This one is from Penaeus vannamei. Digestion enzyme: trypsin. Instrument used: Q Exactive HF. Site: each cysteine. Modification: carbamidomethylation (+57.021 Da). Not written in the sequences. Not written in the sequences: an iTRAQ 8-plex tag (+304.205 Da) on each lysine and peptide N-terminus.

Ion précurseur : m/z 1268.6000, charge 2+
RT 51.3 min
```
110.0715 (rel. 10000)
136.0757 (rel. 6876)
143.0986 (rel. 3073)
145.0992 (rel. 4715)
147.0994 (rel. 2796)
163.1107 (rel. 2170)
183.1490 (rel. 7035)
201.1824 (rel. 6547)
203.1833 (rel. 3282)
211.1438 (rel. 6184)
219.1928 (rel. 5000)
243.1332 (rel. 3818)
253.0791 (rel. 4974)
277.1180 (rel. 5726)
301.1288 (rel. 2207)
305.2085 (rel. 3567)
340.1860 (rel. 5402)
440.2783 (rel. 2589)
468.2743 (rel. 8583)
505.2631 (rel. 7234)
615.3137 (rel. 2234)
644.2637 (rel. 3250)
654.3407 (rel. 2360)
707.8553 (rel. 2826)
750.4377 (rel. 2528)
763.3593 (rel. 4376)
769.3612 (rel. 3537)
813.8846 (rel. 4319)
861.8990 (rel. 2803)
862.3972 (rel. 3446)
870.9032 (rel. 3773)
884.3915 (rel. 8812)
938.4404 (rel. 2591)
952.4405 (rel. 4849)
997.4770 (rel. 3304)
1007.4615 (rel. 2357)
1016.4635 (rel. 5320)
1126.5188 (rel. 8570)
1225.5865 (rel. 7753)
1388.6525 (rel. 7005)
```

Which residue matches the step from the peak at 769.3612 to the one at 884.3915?
The residue mass of aspartate (D) is 115.0269, which matches the gap of 115.0303.

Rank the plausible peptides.
YGEDDIEVYHTNYQPLEF (confident, 99%)

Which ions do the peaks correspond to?
110.0715 immonium H
136.0757 immonium Y
183.1490 internal PL-CO
211.1438 internal PL
243.1332 internal IE
277.1180 y2-H2O
301.1288 internal YH
340.1860 internal PLE
440.2783 a1
468.2743 b1
505.2631 y4
615.3137 y5-H2O
654.3407 b3
763.3593 b10++
769.3612 b4
813.8846 b11++
861.8990 b12-H2O++
862.3972 b12-NH3++
870.9032 b12++
884.3915 b5
952.4405 b13++
997.4770 b6
1007.4615 b14-H2O++
1016.4635 b14++
1126.5188 b7
1225.5865 b8
1388.6525 b9

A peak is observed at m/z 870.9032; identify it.
The ion observed at m/z 870.9032 is b12++. It represents the first 12 residues (YGEDDIEVYHTN), charge 2+.